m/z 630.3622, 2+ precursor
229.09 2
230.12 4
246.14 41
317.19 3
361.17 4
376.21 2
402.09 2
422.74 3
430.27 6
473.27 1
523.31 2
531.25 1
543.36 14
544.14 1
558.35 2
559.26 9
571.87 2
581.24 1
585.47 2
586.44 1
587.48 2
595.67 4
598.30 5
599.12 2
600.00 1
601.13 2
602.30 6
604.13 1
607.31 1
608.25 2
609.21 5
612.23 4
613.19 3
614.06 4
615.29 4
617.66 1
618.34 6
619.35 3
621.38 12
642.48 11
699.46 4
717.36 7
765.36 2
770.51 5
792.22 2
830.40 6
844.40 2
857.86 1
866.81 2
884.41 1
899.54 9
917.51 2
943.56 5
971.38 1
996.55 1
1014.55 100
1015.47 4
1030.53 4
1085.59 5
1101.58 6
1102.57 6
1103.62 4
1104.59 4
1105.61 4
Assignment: [+229.1629]-SLLVGAEDAR
P(correct): 99%
Also possible: none found
Mods: a TMT 6/10/11-plex tag on the N-terminus
Formula: C51[13C]4H95N14[15N]O18
Monoisotopic mass: 1258.7084 Da
Precursor mass error: +1.1 ppm
Matched intensity: 67%
Bond coverage: 9 of 9
Protein: BBSome complex member BBS2 (BBS2, Q9BXC9)
Order taken from the database: none
Assigned peaks:
229.09 2 y(2)-NH3
230.12 4 n/a
246.14 41 y(2)
317.19 3 b(1)
361.17 4 y(3)
376.21 2 n/a
402.09 2 n/a
422.74 3 n/a
430.27 6 b(2)
473.27 1 n/a
523.31 2 n/a
531.25 1 n/a
543.36 14 b(3)
544.14 1 n/a
558.35 2 n/a
559.26 9 n/a
571.87 2 n/a
581.24 1 n/a
585.47 2 n/a
586.44 1 n/a
587.48 2 n/a
595.67 4 n/a
598.30 5 n/a
599.12 2 n/a
600.00 1 n/a
601.13 2 n/a
602.30 6 n/a
604.13 1 n/a
607.31 1 n/a
608.25 2 n/a
609.21 5 n/a
612.23 4 n/a
613.19 3 n/a
614.06 4 n/a
615.29 4 n/a
617.66 1 n/a
618.34 6 y(6)
619.35 3 y(6) isotope
621.38 12 prec-H2O²⁺
642.48 11 b(4)
699.46 4 b(5)
717.36 7 y(7)
765.36 2 n/a
770.51 5 b(6)
792.22 2 n/a
830.40 6 y(8)
844.40 2 n/a
857.86 1 n/a
866.81 2 n/a
884.41 1 n/a
899.54 9 b(7)
917.51 2 n/a
943.56 5 y(9)
971.38 1 n/a
996.55 1 n/a
1014.55 100 b(8)
1015.47 4 b(8) isotope
1030.53 4 n/a
1085.59 5 b(9)
1101.58 6 n/a
1102.57 6 n/a
1103.62 4 n/a
1104.59 4 n/a
1105.61 4 n/a

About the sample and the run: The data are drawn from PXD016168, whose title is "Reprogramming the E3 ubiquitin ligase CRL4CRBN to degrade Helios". Organism(s): Homo sapiens. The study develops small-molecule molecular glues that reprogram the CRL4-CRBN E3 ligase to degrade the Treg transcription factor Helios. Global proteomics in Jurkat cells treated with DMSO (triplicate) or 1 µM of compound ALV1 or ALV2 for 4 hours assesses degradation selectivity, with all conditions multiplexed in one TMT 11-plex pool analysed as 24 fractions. Sample details: run type: fraction series; strain: Jurkat; material: cells; health: T-cell acute lymphoblastic leukemia cell line; time: 4 hours; tmt channels: vehicle (DMSO) x3, ALV1 1 µM, ALV2 1 µM; fraction: 6. Digested with trypsin. Fragment spectra were generated by CID and measured on Orbitrap Fusion Lumos. Fragments were measured at unit resolution, so match them within 0.5 m/z.